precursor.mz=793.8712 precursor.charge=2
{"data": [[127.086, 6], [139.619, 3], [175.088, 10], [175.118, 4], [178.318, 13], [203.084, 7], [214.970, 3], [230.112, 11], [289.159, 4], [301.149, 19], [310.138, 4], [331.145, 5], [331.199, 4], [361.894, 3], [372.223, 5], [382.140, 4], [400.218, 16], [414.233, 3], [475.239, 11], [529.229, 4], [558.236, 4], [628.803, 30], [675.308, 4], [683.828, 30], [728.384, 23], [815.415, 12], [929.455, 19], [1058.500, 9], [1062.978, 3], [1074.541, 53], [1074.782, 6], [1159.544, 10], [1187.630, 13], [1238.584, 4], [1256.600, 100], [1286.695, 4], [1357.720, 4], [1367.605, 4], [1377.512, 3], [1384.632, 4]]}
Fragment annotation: 175.118 -> y1; 289.159 -> y2; 475.239 -> y3; 728.384 -> y6; 815.415 -> y7; 929.455 -> y8; 1058.500 -> y9; 1159.544 -> y10; 1256.600 -> y11; 628.803 -> y11^2+; 203.084 -> b2; 331.145 -> b3; 1238.584 -> y11-H2O; 683.828 -> y12-H2O^2+; 175.088 -> a2
Likeliest peptide: AMQPTENSPGVWNR
Probability correct: 0.99
PTMs: none | Calculated mass: 1585.7307 Da | Precursor error: -1.8 ppm | Neutral mass: 1585.728 Da | Specificity: one end was not made by the enzyme

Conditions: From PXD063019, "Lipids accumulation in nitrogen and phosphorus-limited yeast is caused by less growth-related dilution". Organisms in this study: Yarrowia lipolytica and Rhodotorula toruloides. Sample conditions: strain: IFO0880; material: cells; method: label-free data-dependent acquisition, Orbitrap Fusion Lumos. The protease here was trypsin. MS/MS fragmentation: HCD.